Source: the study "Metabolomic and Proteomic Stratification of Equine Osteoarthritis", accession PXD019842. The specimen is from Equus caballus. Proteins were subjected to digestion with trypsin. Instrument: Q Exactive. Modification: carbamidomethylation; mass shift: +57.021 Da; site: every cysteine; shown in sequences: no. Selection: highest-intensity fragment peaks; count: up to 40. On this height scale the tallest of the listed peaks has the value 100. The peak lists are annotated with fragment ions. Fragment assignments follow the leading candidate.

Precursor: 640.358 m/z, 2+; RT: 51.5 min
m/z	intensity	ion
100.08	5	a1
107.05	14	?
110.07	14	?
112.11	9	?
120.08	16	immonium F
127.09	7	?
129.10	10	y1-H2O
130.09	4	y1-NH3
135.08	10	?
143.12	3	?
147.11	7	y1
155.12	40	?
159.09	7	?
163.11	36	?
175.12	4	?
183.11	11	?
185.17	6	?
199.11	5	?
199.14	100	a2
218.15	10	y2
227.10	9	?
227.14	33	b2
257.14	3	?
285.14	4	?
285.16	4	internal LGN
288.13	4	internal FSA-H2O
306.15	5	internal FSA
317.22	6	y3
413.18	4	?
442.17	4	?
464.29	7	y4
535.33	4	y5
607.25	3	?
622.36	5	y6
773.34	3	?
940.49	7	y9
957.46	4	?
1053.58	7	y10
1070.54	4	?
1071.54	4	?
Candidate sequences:
* (+26)-TVLGNFSAFVAK (85%)
PTMs: an acetaldehyde adduct on the N-terminus
Explained intensity: 53%
Bonds covered: 8 of 11
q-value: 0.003
From protein: Albumin (ALB, P35747)
Residues: 569-580
Organism: Equus caballus
Residues whose order the peaks leave open: T1-V2, G4-F6